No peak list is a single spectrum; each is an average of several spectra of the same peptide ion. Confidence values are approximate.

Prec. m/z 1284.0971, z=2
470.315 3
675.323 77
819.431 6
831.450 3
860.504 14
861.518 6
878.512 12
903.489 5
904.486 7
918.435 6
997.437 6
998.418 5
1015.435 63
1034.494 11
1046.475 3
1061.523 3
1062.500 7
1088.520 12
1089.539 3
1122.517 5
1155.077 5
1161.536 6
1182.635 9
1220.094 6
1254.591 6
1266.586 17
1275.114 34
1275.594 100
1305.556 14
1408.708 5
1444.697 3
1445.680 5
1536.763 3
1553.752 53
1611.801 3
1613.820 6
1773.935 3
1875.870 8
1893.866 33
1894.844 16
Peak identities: 675.323 is y5; 918.435 is y7 +QN[+0.9840]; 1046.475 is y8 +Q; 1553.752 is y12; 1155.077 is y18²⁺; 1536.763 is y12-NH3; 1893.866 is y15-NH3; 1089.539 is y17-H2O²⁺; 997.437 is b8-NH3; 1875.870 is b15-NH3; 1275.114 is parent-H2O²⁺; 1275.594 is parent-NH3²⁺; 1894.844 is y15-NH3 iso1
Putative peptide: EELERENNHLKEQQN[+0.9840]GWQER
Estimated confidence: 85%
Calculated mass: 2566.1797 Da
Residues the ladder does not order: L3-N8, H9-E12, Q14-N15, G16-R20

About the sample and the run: The specimen is from Escherichia coli. Fragmentation used: HCD.